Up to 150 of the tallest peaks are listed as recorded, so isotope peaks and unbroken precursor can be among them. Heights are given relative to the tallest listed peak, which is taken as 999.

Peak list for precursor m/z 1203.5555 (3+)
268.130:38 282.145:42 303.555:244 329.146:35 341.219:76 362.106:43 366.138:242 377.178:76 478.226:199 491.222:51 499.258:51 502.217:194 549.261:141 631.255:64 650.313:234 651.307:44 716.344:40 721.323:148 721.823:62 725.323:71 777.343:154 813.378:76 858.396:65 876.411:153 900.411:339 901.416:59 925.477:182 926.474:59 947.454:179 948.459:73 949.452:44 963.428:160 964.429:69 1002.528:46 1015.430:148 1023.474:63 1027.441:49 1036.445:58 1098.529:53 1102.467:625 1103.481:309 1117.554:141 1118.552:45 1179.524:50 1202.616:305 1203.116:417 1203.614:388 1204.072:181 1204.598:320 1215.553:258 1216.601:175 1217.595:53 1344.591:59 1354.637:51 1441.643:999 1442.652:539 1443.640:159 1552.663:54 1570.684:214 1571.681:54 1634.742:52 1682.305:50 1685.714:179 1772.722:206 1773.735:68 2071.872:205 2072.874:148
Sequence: VLQPQTATYDVFSSPTTSDEPEISDSYTATSDR
Confidence in the match: 99%
PTMs: none
Elemental formula: C154H234N38O62
Theoretical neutral mass: 3607.6326 Da
Mass error: +3.3 ppm
Share of listed intensity explained: 59%
Bonds covered: 19 of 32
Protein's organism: Homo sapiens
Explained peaks: 341.219 -> b3, 377.178 -> y3, 478.226 -> y4, 502.217 -> internal PTTSD, 549.261 -> y5, 631.255 -> internal PTTSDE, 650.313 -> y6, 721.323 -> y13 2+, 721.823 -> y13 2+ isotope, 777.343 -> y14-NH3 2+, 813.378 -> y7, 900.411 -> y8, 901.416 -> y8 isotope, 1002.528 -> b9, 1015.430 -> y9, 1027.441 -> y19-H2O 2+, 1036.445 -> y19 2+, 1102.467 -> y10, 1117.554 -> b10, 1118.552 -> b10 isotope, 1215.553 -> y11, 1216.601 -> b11, 1217.595 -> b11 isotope, 1344.591 -> y12, 1441.643 -> y13, 1442.652 -> y13 isotope, 1552.663 -> y14-H2O, 1570.684 -> y14, 1571.681 -> y14 isotope, 1634.742 -> y30 2+, 1685.714 -> y15, 1772.722 -> y16, 1773.735 -> y16 isotope, 2071.872 -> y19, 2072.874 -> y19 isotope

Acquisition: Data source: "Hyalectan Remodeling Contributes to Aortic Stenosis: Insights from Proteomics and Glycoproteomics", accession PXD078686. The sample analysed here came from Homo sapiens. Experimental condition: material: aortic valve leaflet; extract: 4 M guanidine hydrochloride extract (core matrisome), deglycosylated. Enzyme used for proteolysis: trypsin. The instrument in this experiment was Q Exactive HF; ions were fragmented by HCD.